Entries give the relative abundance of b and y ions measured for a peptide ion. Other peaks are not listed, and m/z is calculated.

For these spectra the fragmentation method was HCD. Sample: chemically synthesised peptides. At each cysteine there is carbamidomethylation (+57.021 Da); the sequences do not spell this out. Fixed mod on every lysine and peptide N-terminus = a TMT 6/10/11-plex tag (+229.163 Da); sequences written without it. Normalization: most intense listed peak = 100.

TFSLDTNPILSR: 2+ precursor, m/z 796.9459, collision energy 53
175.119 [78.0%] y1
262.151 [27.0%] y2
331.218 [80.0%] b1
375.235 [13.0%] y3
478.286 [47.0%] b2
565.318 [80.0%] b3
585.372 [22.0%] y5
678.402 [21.0%] b4
699.415 [5.0%] y6
793.429 [100.0%] b5
800.462 [13.0%] y7
894.477 [17.0%] b6
1008.520 [13.0%] b7

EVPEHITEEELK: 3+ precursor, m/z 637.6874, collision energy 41
359.213 [32.0%] b1
376.276 [29.0%] y1
411.221 [44.0%] b5^2
458.281 [65.0%] b2
467.763 [2.0%] b6^2
489.360 [19.0%] y2
518.287 [2.0%] b7^2
555.334 [8.0%] b3
582.809 [1.0%] b8^2
618.402 [11.0%] y3
684.377 [100.0%] b4
747.445 [11.0%] y4
821.435 [9.0%] b5
876.488 [7.0%] y5
934.520 [1.0%] b6
977.535 [15.0%] y6
1090.619 [2.0%] y7

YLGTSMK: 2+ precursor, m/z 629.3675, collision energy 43
376.276 [47.0%] y1
393.234 [100.0%] b1
506.318 [32.0%] b2
507.316 [28.0%] y2
563.339 [22.0%] b3
594.348 [27.0%] y3
664.387 [16.0%] b4
695.396 [11.0%] y4
751.419 [16.0%] b5
752.417 [38.0%] y5
865.501 [25.0%] y6
882.459 [4.0%] b6

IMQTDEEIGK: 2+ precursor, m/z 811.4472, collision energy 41
343.254 [100.0%] b1
376.276 [39.0%] y1
433.297 [68.0%] y2
474.295 [55.0%] b2
546.381 [37.0%] y3
602.353 [30.0%] b3
675.424 [22.0%] y4
703.401 [10.0%] b4
804.466 [26.0%] y5
818.428 [47.0%] b5
919.493 [21.0%] y6
947.471 [25.0%] b6
1020.541 [12.0%] y7
1076.513 [34.0%] b7
1148.600 [4.0%] y8
1189.597 [6.0%] b8
1246.619 [3.0%] b9
1279.640 [10.0%] y9

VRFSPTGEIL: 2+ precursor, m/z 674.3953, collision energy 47
132.102 [50.0%] y1
245.186 [35.4%] y2
329.239 [81.2%] b1
408.750 [12.5%] b5^2
459.274 [58.3%] b6^2
485.340 [45.8%] b2
487.785 [100.0%] b7^2
552.306 [89.6%] b8^2
608.848 [2.1%] b9^2
629.350 [6.2%] y6
632.408 [12.5%] b3
716.383 [4.2%] y7
719.440 [16.7%] b4
974.562 [41.7%] b7
1103.605 [39.6%] b8

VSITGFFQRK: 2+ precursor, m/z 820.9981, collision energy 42
329.239 [92.0%] b1
376.276 [97.0%] y1
416.271 [100.0%] b2
529.355 [30.0%] b3
532.377 [9.0%] y2
630.402 [21.0%] b4
633.364 [5.0%] b9^2
660.435 [8.0%] y3
687.424 [24.0%] b5
807.504 [10.0%] y4
834.492 [26.0%] b6
954.572 [10.0%] y5
981.561 [11.0%] b7
1011.594 [17.0%] y6
1109.619 [11.0%] b8
1112.641 [20.0%] y7
1225.725 [10.0%] y8
1265.720 [8.0%] b9
1312.757 [39.0%] y9

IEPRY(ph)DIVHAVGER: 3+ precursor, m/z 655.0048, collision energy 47
175.119 [100.0%] y1
304.162 [5.0%] y2
334.677 [12.0%] y6^2
343.254 [53.0%] b1
361.183 [21.0%] y3
363.229 [11.0%] b4^2
460.251 [28.0%] y4
472.297 [79.0%] b2
484.744 [3.0%] b5^2
531.289 [59.0%] y5
542.257 [90.0%] b6^2
569.350 [11.0%] b3
598.799 [23.0%] b7^2
648.334 [21.0%] b8^2
668.347 [34.0%] y6
716.863 [3.0%] b9^2
746.359 [6.0%] y12^2
767.416 [18.0%] y7
880.500 [14.0%] y8
995.527 [4.0%] y9
1083.507 [7.0%] b6
1196.591 [2.0%] b7
1295.660 [3.0%] b8

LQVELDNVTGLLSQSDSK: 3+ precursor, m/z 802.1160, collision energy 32
343.254 [16.0%] b1
376.276 [40.0%] y1
463.308 [48.0%] y2
471.313 [6.0%] b2
570.381 [13.0%] b3
578.335 [40.0%] y3
632.851 [12.0%] y10^2
665.367 [69.0%] y4
699.424 [21.0%] b4
793.425 [51.0%] y5
812.508 [20.0%] b5
880.457 [100.0%] y6
927.535 [25.0%] b6
993.541 [32.0%] y7
1041.578 [57.0%] b7
1140.646 [27.0%] b8
1163.647 [15.0%] y9
1241.694 [10.0%] b9
1264.695 [11.0%] y10
1298.715 [26.0%] b10
1411.799 [11.0%] b11

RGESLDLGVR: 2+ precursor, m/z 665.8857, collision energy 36
175.119 [48.0%] y1
386.271 [9.0%] b1
444.243 [10.0%] b6^2
444.293 [100.0%] y4
444.743 [7.0%] y8^2
500.785 [4.0%] b7^2
529.296 [12.0%] b8^2
572.335 [6.0%] b3
578.830 [8.0%] b9^2
759.436 [8.0%] y7
772.451 [4.0%] b5
887.478 [82.0%] b6
888.479 [25.0%] y8
945.500 [16.0%] y9
1057.584 [7.0%] b8

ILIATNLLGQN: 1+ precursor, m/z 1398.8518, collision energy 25
343.254 [11.0%] b1
431.225 [3.0%] y4
456.338 [18.0%] b2
544.309 [2.0%] y5
569.422 [50.0%] b3
640.460 [37.0%] b4
658.352 [2.0%] y6
741.507 [31.0%] b5
759.400 [2.0%] y7
830.437 [4.0%] y8
855.550 [35.0%] b6
943.521 [3.0%] y9
968.634 [79.0%] b7
1056.605 [6.0%] y10
1081.718 [100.0%] b8
1138.740 [29.0%] b9
1266.798 [47.0%] b10

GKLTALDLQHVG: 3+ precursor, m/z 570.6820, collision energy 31
175.108 [4.0%] y2
312.167 [18.0%] y3
379.270 [1.0%] b3^2
429.794 [2.0%] b4^2
465.313 [5.0%] b5^2
521.855 [6.0%] b6^2
553.309 [2.0%] y5
579.368 [55.0%] b7^2
635.910 [27.0%] b8^2
699.940 [100.0%] b9^2
768.469 [4.0%] b10^2
1270.813 [1.0%] b8

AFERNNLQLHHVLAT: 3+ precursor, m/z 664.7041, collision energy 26
540.314 [13.0%] y5
658.370 [21.7%] b9^2
726.899 [100.0%] b10^2
795.429 [26.1%] b11^2
844.963 [8.7%] b12^2